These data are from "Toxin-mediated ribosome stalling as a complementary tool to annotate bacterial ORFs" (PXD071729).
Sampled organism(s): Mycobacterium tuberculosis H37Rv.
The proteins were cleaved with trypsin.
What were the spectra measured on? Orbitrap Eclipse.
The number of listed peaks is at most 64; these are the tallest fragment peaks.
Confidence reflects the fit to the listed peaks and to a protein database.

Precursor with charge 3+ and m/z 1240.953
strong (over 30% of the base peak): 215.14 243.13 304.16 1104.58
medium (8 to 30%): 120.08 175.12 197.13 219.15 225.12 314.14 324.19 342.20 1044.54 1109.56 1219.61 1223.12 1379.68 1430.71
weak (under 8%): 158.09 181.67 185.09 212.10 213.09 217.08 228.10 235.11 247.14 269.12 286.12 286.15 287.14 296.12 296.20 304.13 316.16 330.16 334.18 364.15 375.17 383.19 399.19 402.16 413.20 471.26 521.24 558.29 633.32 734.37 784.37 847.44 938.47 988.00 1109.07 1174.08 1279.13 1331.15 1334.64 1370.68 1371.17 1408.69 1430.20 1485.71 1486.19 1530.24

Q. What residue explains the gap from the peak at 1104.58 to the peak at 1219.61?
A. The gap comes to 115.03. The residue that fits is aspartate (D), residue mass 115.03.

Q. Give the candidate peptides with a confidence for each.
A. ELVFSSAQTPSEVEELVSNALRDDSGLLTLTDER
Posterior probability: 99%

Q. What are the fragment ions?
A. 120.08 [Imm-F], 158.09 [y1-NH3], 175.12 [y1], 185.09 [int(PS)], 215.14 [a2], 217.08 [int(SE)], 219.15 [int(VF-CO)], 225.12 [b2-H2O], 235.11 [int(FS)], 243.13 [b2], 247.14 [int(VF)], 286.15 [y2-H2O], 287.14 [y2-NH3], 304.16 [y2], 324.19 [b3-H2O], 330.16 [int(LTD)], 342.20 [b3], 402.16 [y3-NH3], 413.20 [int(PSEV)], 471.26 [b4-H2O], 558.29 [b5-H2O], 633.32 [y5], 734.37 [b7], 847.44 [y7], 938.47 [y17 2+], 988.00 [y18 2+], 1044.54 [y19 2+], 1104.58 [y10], 1109.07 [y20 2+], 1109.56 [y20 2+ M+1], 1219.61 [y11], 1223.12 [y22 2+], 1279.13 [y23-NH3 2+], 1331.15 [y24 2+], 1334.64 [y12], 1370.68 [y25-H2O 2+], 1371.17 [y25-NH3 2+], 1379.68 [y25 2+], 1430.20 [y26 2+], 1430.71 [y26 2+ M+1], 1485.71 [b28-NH3 2+]

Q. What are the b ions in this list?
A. b2, b3 and b7.

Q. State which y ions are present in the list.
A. y1, y2, y5, y7, y10, y11, y12, y17, y18, y19, y20, y22, y24, y25 and y26.

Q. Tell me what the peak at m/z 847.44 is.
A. m/z 847.44 represents y7, namely the last 7 residues (LTLTDER), charge 1+.